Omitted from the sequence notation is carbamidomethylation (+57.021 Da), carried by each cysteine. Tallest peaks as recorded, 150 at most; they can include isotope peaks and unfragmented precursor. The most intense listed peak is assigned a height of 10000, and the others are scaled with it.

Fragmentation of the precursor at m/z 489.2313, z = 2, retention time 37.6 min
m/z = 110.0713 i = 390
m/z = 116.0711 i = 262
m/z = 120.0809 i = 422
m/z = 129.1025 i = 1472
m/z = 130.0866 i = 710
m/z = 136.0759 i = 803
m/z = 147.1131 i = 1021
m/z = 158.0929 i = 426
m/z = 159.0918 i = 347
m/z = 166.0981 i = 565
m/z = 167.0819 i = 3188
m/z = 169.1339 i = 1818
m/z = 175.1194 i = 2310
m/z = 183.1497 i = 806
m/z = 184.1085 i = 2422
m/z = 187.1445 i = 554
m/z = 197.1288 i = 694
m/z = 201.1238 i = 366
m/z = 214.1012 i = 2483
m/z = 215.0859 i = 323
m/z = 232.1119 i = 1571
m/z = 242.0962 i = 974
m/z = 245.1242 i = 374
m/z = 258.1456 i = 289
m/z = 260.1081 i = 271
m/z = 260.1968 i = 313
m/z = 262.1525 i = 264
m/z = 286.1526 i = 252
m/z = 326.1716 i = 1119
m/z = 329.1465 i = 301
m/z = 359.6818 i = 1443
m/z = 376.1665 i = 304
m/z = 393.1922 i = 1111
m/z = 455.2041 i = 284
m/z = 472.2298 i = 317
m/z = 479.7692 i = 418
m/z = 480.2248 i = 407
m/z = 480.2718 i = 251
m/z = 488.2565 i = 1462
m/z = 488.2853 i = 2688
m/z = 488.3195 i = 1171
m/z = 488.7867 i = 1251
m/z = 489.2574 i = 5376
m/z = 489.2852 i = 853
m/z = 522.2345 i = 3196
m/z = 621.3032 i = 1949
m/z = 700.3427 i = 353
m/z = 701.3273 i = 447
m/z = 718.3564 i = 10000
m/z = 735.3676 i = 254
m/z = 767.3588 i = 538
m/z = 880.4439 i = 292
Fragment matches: y1-NH3 at 158.0929, internal-PV-CO at 169.1339, y1 at 175.1194, internal-PV at 197.1288, a2 at 232.1119, b2-H2O at 242.0962, y2-NH3 at 245.1242, b2 at 260.1081, y2 at 262.1525, internal-PVE at 326.1716, y6^2 at 359.6818, y3-NH3 at 376.1665, y3 at 393.1922, parent-H2O^2 at 480.2248, y4 at 522.2345, y5 at 621.3032, y6-H2O at 700.3427, y6-NH3 at 701.3273, y6 at 718.3564
Top hit: QMPVEMSR
Est. probability: 0.99
PTMs: none; Molecular formula: C39H68N12O13S2; Calculated monoisotopic mass: 976.4470 Da; Cleavages seen: 6 of 7; Protein match: Platelet endothelial cell adhesion molecule (PECAM1, P16284); Residues: 632-639; Taxon: Homo sapiens; Observed mass: 976.448 Da

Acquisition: The sample under study is from Homo sapiens. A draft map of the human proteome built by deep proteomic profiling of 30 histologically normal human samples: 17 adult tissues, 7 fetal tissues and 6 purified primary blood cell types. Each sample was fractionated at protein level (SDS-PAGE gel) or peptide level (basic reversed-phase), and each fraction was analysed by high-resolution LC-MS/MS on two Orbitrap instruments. Experimental condition: clinical group: histologically normal; time: adult; material: natural killer cells; extract: SDS-PAGE gel protein fractionation; method: gel fractionation, LTQ Orbitrap Elite; fraction: 07. Digestion was done with trypsin. Spectra were acquired by HCD fragmentation.